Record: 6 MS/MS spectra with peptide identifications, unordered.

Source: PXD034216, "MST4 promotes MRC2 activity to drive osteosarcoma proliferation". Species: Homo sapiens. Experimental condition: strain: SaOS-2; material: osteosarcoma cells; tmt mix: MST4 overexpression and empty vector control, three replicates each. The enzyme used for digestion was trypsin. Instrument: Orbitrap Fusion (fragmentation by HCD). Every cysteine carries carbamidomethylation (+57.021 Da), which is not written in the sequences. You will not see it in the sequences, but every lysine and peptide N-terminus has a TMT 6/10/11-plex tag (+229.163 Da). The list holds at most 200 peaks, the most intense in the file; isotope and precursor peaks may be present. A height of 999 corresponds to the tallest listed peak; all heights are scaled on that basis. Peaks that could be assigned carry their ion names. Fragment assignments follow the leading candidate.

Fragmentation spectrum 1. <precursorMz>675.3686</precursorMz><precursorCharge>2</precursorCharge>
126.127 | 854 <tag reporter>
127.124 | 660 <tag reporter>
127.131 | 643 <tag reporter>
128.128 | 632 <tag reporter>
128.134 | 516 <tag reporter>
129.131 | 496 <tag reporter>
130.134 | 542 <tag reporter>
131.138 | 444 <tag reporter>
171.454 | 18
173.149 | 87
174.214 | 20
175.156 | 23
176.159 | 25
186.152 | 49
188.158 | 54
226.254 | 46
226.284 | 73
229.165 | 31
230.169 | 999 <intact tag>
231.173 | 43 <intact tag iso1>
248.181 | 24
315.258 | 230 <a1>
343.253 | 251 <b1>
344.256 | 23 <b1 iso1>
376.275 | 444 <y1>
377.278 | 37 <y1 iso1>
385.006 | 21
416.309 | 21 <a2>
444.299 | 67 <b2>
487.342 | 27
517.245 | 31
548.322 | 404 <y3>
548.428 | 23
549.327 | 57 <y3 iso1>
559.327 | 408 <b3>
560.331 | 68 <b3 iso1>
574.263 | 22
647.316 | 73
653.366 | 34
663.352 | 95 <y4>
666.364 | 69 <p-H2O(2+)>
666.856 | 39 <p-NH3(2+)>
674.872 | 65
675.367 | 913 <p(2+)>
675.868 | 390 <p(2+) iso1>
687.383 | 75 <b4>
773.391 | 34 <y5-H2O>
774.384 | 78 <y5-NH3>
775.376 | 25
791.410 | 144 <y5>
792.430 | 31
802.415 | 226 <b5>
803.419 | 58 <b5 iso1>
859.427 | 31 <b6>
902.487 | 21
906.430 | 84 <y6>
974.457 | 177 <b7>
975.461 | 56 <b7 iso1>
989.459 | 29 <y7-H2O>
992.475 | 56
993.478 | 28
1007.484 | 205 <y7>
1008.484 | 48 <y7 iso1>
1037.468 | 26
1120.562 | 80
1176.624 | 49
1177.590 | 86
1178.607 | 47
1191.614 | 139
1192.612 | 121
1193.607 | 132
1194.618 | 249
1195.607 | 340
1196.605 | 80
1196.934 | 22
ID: ITDQDGDK [almost certain, 99%]

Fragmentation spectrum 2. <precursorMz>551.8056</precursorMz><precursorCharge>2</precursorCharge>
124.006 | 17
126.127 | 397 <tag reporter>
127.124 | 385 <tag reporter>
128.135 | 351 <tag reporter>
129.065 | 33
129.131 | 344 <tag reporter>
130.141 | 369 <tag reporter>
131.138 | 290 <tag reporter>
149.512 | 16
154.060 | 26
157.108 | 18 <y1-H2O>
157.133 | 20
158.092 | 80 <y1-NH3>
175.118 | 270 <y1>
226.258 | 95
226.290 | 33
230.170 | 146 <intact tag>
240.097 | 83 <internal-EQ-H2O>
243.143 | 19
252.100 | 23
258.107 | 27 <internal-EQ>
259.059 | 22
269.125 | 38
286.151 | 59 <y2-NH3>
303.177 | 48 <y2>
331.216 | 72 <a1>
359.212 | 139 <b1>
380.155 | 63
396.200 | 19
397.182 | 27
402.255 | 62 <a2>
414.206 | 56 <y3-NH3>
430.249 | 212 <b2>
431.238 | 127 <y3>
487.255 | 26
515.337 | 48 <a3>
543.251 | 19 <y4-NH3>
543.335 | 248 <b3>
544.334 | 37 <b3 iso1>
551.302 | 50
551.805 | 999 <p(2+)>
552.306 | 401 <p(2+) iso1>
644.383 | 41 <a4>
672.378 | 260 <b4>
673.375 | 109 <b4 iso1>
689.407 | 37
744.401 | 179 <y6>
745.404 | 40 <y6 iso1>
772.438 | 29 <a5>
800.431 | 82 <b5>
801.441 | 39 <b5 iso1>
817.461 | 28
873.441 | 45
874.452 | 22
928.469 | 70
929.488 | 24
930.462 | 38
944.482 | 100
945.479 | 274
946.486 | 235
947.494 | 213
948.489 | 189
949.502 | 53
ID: EALEQQR [almost certain, 99%]

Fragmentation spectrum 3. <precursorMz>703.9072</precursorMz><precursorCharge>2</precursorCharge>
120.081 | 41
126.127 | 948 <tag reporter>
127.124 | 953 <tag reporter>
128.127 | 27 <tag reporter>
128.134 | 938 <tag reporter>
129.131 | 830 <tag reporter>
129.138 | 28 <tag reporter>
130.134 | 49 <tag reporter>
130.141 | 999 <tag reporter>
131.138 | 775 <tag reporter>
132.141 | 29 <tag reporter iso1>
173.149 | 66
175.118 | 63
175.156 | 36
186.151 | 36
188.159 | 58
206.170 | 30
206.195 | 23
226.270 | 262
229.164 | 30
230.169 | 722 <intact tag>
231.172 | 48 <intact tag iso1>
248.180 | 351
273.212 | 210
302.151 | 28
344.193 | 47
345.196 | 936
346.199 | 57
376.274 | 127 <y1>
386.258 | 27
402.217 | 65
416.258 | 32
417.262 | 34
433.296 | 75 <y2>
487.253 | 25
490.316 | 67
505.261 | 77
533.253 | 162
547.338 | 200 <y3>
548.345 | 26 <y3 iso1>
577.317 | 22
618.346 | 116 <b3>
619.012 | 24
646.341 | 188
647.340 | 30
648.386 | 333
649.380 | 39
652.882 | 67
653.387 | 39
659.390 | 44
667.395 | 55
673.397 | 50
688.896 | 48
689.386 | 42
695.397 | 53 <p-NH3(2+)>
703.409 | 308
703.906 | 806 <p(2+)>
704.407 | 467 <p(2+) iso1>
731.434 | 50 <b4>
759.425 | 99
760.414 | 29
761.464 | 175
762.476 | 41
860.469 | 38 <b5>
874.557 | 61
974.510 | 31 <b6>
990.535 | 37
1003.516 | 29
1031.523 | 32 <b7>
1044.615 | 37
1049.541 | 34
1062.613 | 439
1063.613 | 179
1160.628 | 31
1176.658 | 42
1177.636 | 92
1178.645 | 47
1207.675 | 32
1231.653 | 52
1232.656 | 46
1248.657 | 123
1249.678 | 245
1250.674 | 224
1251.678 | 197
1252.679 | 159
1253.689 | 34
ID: QLM[Oxidation]IENGK [highly likely, 85%]

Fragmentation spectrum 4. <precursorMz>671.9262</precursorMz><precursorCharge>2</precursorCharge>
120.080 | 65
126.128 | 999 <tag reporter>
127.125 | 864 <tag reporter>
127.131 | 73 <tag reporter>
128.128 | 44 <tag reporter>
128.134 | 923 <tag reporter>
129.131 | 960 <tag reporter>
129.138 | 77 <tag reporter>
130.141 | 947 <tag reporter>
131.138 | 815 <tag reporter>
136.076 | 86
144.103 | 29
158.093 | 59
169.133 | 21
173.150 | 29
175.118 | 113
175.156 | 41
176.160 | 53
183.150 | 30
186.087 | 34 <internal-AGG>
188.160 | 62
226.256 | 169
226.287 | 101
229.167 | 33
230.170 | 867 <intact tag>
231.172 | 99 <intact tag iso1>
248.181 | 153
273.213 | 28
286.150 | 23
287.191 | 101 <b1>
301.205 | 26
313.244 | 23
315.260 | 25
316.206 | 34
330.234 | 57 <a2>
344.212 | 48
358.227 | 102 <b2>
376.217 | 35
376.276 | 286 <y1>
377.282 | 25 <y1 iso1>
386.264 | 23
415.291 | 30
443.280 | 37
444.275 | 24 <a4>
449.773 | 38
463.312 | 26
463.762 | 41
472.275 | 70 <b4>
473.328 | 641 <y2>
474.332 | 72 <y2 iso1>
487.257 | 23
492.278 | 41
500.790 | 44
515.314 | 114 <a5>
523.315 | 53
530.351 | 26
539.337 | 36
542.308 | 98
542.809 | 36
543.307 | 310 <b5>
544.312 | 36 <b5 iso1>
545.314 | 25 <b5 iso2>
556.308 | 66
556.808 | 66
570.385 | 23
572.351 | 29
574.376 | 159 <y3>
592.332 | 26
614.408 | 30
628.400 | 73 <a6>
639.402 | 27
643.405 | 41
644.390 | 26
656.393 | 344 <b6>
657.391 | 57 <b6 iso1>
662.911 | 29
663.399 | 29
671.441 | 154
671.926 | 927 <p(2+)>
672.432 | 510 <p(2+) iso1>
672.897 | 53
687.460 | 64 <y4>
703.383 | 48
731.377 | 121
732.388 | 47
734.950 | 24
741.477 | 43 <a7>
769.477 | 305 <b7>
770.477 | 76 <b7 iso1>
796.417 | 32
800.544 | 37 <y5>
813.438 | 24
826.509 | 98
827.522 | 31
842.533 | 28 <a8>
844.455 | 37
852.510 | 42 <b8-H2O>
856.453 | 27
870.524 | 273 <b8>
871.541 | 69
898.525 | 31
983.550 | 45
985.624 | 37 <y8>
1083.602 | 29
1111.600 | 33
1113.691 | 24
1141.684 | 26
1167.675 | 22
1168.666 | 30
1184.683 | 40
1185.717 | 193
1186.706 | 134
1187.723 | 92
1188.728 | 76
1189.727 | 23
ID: GAGGALLTPK [almost certain, 99%]

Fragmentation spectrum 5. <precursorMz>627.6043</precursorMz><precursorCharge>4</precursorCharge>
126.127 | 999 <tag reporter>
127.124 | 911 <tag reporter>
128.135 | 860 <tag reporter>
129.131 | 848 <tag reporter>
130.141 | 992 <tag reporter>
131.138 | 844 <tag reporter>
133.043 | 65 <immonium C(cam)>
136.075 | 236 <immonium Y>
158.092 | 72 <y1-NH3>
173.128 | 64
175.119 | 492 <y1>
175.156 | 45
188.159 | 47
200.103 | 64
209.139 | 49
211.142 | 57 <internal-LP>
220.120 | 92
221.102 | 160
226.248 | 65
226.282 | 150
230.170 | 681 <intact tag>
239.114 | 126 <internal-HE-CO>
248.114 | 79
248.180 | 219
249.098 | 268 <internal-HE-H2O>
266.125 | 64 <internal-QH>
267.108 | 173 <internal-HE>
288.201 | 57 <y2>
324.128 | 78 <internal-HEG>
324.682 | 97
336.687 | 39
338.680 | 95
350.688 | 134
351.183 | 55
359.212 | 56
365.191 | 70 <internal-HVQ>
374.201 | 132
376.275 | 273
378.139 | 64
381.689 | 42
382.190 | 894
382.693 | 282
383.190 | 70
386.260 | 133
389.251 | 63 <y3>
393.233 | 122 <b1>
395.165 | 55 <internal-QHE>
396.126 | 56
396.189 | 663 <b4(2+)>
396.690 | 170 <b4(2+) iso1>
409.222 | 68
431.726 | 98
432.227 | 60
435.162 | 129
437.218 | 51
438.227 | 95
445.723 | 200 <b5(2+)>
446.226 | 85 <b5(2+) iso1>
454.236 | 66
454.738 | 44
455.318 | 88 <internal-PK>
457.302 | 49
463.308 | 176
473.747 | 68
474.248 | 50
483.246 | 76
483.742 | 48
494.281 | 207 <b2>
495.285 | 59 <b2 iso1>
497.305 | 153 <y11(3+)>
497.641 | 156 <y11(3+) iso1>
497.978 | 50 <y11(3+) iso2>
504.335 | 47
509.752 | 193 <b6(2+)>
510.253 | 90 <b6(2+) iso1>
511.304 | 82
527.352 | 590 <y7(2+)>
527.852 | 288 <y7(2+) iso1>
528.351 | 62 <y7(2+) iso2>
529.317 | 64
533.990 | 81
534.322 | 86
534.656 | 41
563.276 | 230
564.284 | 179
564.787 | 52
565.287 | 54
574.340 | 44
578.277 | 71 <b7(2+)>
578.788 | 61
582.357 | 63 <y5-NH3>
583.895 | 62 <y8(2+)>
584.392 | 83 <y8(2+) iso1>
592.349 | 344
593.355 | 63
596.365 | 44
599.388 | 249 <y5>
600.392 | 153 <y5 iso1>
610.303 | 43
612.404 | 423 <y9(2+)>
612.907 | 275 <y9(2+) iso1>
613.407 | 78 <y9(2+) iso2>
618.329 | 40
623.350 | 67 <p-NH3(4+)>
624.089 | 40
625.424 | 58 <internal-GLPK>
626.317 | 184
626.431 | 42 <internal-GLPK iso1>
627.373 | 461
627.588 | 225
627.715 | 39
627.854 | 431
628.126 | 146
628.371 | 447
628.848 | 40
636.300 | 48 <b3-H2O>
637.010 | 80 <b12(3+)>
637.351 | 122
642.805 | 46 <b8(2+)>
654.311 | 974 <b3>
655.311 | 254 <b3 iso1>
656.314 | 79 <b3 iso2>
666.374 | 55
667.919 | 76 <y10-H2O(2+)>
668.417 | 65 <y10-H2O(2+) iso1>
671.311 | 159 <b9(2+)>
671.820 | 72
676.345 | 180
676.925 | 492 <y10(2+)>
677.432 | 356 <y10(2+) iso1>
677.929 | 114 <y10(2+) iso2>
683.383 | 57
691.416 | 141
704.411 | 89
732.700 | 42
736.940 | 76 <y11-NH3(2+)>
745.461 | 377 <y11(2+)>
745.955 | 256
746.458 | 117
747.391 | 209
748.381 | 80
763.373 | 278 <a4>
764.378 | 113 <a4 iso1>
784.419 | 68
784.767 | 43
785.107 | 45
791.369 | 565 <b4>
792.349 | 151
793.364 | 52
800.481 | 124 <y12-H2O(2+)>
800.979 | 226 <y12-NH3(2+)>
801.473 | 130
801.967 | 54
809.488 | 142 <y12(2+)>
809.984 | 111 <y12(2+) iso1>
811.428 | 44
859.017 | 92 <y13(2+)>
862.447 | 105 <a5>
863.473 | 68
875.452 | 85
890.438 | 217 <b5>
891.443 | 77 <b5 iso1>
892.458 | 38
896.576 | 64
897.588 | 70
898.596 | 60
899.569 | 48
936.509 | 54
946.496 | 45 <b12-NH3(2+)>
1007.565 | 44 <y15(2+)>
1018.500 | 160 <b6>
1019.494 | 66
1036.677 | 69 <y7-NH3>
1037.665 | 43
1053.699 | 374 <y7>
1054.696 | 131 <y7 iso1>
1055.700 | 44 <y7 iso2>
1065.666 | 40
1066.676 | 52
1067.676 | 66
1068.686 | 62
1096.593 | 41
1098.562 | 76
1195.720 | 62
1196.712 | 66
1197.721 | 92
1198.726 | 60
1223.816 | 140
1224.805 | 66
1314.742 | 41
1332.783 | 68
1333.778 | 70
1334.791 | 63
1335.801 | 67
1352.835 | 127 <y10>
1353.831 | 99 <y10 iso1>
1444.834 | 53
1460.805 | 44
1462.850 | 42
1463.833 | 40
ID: YTCHVQHEGLPKPLTLR [almost certain, 99%]

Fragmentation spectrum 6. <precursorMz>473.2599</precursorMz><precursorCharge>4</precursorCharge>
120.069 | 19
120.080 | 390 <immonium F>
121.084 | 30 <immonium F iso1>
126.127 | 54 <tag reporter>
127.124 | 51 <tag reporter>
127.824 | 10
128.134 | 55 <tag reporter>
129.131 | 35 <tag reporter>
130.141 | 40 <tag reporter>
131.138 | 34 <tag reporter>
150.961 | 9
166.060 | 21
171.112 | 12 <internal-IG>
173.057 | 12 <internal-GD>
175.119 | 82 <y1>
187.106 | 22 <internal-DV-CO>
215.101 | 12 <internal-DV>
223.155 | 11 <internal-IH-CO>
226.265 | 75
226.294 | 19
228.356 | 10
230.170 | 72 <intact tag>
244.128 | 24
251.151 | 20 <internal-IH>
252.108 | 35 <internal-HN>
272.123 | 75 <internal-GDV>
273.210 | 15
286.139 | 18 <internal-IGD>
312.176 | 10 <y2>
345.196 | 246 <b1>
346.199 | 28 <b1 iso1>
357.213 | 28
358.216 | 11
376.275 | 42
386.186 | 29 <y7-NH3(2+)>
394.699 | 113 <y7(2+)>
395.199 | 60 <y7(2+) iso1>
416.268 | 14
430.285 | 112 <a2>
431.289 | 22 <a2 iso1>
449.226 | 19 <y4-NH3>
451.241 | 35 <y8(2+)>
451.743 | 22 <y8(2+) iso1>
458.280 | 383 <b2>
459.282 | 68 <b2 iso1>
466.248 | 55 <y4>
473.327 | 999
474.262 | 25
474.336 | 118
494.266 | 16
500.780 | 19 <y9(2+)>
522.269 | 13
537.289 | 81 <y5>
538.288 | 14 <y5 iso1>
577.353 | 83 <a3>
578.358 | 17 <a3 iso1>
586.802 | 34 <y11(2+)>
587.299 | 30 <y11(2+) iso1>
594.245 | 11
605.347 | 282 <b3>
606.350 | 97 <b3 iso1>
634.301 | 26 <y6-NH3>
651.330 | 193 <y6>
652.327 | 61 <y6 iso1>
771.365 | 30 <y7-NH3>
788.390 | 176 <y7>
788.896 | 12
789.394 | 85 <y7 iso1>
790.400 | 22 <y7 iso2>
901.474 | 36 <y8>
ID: DLFIGDVIHNAGPHR [almost certain, 99%]